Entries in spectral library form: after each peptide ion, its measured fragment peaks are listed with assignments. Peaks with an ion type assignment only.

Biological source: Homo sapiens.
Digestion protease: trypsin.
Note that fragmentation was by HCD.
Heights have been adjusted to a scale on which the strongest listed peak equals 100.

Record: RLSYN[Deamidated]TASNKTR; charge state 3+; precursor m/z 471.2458
136.075	85	immonium Y
175.118	61	y1
276.164	22	y2
303.170	32	y5++
338.689	20	y6++
357.222	29	b3
404.258	28	y3
465.243	25	prec-H2O+++
465.573	25	prec-NH3+++
492.289	27	a4
518.301	43	y4
520.290	39	b4
605.336	100	y5
635.309	72	b5
676.373	58	y6
718.349	29	b6-H2O
736.360	36	b6
Confidence in the match: 0.99